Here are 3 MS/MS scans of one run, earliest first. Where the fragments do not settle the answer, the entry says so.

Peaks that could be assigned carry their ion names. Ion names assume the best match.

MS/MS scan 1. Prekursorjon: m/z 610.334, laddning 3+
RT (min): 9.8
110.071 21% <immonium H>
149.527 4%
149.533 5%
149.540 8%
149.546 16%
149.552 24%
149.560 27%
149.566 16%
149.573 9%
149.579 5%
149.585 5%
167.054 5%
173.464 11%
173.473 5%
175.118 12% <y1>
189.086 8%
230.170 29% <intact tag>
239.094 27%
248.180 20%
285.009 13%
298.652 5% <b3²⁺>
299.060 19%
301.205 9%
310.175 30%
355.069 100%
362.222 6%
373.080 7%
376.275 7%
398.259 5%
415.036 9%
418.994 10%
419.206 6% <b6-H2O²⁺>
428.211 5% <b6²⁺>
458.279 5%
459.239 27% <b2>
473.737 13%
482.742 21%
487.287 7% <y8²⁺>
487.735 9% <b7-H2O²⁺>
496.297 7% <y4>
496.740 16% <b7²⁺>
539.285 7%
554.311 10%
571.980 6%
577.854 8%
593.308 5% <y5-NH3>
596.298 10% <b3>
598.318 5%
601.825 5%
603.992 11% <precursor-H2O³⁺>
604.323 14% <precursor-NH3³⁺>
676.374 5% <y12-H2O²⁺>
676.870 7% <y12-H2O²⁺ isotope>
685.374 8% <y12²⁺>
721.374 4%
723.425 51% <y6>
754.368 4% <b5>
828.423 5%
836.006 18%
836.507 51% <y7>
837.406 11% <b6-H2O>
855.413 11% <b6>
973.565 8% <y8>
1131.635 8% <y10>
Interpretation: [+229.1629]-NN[+0.9840]HTGTHILNHALR at M+1
Match probability: 0.55
Also possible: [+229.1629]-N[+0.9840]NHTGTHILNHALR at M+1, 0.35
Protein's organism: Chaetomium thermophilum
Measured neutral mass: 1827.980 Da (M+1 peak)

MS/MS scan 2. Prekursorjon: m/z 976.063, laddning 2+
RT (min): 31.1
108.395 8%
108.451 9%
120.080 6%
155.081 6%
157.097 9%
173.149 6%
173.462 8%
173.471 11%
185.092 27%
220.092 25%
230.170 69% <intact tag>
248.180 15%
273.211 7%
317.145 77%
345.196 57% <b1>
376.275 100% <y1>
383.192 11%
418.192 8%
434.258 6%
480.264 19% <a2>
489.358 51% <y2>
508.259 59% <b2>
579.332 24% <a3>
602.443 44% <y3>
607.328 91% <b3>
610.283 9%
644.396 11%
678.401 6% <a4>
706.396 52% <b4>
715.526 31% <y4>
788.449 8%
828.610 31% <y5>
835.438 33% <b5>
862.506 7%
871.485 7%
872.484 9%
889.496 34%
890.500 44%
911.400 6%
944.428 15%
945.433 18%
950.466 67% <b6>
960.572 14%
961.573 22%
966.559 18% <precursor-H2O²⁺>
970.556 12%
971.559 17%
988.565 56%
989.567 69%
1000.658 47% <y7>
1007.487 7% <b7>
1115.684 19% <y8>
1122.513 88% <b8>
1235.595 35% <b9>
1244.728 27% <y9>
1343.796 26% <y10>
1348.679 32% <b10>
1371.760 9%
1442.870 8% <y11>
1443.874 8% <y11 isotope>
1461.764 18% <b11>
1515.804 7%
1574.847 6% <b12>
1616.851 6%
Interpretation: [+229.1629]-DYVVEDGDILLIK[+229.1629] at M+1
Match probability: 0.99
Formula: C84[13C]8H150N16[15N]2O27
Calculated monoisotopic mass: 1949.1127 Da
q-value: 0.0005
Protein's organism: Chaetomium thermophilum
Measured neutral mass: 1950.111 Da (M+1 peak)

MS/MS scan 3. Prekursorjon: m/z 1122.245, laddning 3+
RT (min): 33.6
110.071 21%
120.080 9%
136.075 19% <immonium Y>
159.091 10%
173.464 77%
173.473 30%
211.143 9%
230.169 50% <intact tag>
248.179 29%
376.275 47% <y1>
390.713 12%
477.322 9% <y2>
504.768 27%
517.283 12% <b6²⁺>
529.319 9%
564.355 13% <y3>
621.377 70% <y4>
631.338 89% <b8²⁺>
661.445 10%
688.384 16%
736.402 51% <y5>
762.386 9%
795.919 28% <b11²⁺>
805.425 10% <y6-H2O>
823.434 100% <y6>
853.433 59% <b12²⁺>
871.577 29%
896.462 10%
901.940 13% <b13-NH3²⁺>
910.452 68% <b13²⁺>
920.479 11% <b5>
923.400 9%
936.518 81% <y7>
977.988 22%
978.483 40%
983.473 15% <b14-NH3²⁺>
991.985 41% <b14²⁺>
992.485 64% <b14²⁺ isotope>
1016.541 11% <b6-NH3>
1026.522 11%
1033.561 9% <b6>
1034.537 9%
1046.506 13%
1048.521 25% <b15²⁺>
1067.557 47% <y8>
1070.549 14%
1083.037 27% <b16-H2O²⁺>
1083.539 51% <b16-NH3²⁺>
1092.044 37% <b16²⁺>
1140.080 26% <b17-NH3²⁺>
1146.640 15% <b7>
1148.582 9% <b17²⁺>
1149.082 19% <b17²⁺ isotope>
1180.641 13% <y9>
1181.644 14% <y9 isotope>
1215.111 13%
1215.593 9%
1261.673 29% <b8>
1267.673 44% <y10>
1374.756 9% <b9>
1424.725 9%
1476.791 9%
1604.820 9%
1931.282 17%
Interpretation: [+229.1629]-RNEYQLIDITDDNYLSLMLSDGSTK[+229.1629] at M+2
Match probability: 0.99
Formula: C140[13C]8H238N34[15N]2O50S
Calculated monoisotopic mass: 3361.7117 Da
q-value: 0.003
Protein's organism: Chaetomium thermophilum
Measured neutral mass: 3363.713 Da (M+2 peak)

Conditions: The sample material stems from Thermochaetoides thermophila. The peptides result from digestion with trypsin. Measured on Q Exactive Plus (HCD).